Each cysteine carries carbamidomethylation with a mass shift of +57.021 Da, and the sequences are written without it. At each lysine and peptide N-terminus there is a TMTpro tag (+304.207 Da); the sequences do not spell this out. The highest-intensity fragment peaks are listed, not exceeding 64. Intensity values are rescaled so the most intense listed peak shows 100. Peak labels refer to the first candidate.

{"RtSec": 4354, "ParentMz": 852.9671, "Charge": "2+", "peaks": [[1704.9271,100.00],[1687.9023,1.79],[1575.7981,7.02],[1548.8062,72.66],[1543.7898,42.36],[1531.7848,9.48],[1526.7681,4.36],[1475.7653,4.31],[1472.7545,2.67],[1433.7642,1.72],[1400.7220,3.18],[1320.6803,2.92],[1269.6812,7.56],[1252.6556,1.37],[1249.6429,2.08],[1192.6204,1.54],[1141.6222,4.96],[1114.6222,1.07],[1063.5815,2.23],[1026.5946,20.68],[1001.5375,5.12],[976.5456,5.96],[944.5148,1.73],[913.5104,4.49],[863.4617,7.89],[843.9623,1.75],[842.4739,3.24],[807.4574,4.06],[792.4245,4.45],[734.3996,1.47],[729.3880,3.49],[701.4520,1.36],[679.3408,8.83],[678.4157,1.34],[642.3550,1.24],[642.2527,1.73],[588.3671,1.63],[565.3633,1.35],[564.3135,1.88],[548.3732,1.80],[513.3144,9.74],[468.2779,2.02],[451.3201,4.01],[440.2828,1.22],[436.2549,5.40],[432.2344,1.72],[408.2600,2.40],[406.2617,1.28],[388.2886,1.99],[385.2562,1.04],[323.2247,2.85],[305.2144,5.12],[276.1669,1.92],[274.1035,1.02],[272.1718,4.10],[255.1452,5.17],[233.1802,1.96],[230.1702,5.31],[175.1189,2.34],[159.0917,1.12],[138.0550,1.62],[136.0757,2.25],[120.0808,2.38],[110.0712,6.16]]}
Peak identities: 175.12 is y1; 272.17 is y2; 385.26 is y3; 513.31 is y5; 642.36 is y6; 729.39 is y7; 842.47 is y8; 913.51 is y9; 1026.59 is y10; 1141.62 is y11; 1269.68 is y12; 436.25 is b1; 564.31 is b2; 679.34 is b3; 792.42 is b4; 863.46 is b5; 976.55 is b6; 1063.58 is b7; 1192.62 is b8; 1249.64 is b9; 1320.68 is b10; 1433.76 is b11; 255.15 is y2-NH3; 1252.66 is y12-NH3; 408.26 is a1; 843.96 is parent-H2O²⁺; 1704.93 is parent; 274.10 is int SEG; 305.21 is whole tag
ID: MQDLALSEGALPR - 0.99
Chemical formula: C67[13C]7H126N18[15N]2O23S; Calculated monoisotopic mass: 1703.9201 Da; Explained intensity: 52%; Protein: DnaJ heat shock protein family (Hsp40) member C13 (Dnajc13, A0A8I6AFJ7); Residues: 600-612; Stretches of unproven order: none

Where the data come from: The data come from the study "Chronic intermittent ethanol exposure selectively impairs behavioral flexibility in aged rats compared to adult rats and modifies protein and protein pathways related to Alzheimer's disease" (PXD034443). Species: Rattus norvegicus. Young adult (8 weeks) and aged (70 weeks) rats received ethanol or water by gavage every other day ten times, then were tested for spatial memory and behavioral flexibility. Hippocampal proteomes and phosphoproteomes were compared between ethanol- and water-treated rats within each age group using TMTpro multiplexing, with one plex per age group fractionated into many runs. Sample details: material: hippocampus; time: young adult (8 weeks old at start); tmt mix: ethanol gavage and water gavage rats; fraction: 23. Peptides were produced with trypsin as the protease. Spectra from Q Exactive HF.